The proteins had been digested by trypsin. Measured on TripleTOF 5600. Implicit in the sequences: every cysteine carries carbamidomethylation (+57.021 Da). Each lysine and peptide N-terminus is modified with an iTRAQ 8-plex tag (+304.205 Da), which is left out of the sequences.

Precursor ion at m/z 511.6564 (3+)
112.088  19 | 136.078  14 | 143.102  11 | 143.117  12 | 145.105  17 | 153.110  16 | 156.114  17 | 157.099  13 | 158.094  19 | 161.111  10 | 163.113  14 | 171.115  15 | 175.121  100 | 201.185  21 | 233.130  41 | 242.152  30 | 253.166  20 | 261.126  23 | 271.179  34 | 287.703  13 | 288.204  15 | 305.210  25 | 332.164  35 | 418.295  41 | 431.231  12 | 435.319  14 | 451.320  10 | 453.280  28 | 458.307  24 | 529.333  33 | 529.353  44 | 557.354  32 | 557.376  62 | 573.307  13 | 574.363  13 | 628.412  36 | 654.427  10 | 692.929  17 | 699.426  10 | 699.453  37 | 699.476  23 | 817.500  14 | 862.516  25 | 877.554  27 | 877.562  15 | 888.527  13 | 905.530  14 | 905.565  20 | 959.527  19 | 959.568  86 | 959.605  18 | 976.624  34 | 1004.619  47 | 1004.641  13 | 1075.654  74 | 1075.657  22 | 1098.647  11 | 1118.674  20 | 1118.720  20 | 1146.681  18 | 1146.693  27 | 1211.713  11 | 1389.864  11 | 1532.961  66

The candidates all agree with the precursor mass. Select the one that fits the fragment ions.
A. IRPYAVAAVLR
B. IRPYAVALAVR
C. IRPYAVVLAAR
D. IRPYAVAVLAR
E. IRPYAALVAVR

Answer: A
Matches among the b and y ions: 15 for A, 13 for B, 11 for C, 13 for D and 10 for E.

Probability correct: 99%
Fragment annotation: imm. R-NH3 = 112.088; imm. Y = 136.078; int. AV-CO = 143.117; y1-NH3 = 158.094; int. AV = 171.115; y1 = 175.121; int. PY-CO = 233.130; int. AVA = 242.152; int. PY = 261.126; y2-NH3 = 271.179; b2++ = 287.703; y2 = 288.204; int. PYA = 332.164; b1 = 418.295; int. PYAV = 431.231; b5++ = 453.280; y4 = 458.307; b7-H2O++ = 529.333; y5 = 529.353; b2-NH3 = 557.376; int. PYAVAA = 573.307; y6 = 628.412; b3-NH3 = 654.427; y7 = 699.453; b4-NH3 = 817.500; y8 = 862.516; a5 = 877.554; b5-NH3 = 888.527; b5 = 905.565; y9 = 959.568; a6 = 976.624; b6 = 1004.619; b7 = 1075.657; y10-NH3 = 1098.647; b8 = 1146.693; precursor = 1532.961